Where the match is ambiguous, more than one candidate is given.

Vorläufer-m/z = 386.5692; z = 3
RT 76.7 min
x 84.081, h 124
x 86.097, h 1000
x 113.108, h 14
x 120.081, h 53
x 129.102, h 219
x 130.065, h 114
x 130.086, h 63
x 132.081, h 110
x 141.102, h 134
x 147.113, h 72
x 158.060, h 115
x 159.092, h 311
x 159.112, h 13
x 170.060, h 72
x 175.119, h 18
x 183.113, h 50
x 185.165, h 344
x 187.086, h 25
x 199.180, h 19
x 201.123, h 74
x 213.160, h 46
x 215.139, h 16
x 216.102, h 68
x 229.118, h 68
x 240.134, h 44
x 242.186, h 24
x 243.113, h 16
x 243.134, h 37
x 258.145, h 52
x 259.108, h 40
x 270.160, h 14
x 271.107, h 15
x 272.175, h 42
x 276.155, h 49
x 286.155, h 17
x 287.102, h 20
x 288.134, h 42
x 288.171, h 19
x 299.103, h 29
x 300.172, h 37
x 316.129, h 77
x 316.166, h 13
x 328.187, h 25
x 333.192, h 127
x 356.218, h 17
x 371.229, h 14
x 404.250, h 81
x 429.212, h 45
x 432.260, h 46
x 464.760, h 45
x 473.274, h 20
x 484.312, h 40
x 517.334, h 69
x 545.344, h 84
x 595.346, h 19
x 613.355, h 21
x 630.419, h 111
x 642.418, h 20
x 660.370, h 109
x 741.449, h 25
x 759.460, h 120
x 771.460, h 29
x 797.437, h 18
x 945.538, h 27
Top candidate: VIWELIKEK
Certainty: firm
Close rivals: none found
Bonds covered: 7 of 8 | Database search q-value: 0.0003 | Species: Dicentrarchus labrax | Precursor neutral mass: 1156.686 Da
Labelled peaks: imm(K-17) = 84.08, imm(L/I) = 86.10, y(1)-18 = 129.10, y(1)-17 = 130.09, y(1) = 147.11, imm(W) = 159.09, a(2) = 185.17, b(2) = 213.16, internal EL-28 = 215.14, internal IK = 242.19, internal EL = 243.13, y(2)-18 = 258.15, internal IW-28 = 272.18, y(2) = 276.16, internal WE-28 = 288.13, internal IW = 300.17, internal WE = 316.13, internal ELI = 356.22, y(6)-18^2+ = 371.23, y(3) = 404.25, internal IWE = 429.21, y(7)-17^2+ = 464.76, y(7)^2+ = 473.27, internal ELIK = 484.31, y(4) = 517.33, y(5) = 630.42, y(6)-18 = 741.45, y(6) = 759.46, y(7) = 945.54

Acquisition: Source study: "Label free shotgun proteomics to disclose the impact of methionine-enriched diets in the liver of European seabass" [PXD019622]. In terms of species, the sample is from Dicentrarchus labrax. Recorded for this sample: material: liver; time: 85 days of feeding. Digest: trypsin. Note that the instrument was Q Exactive.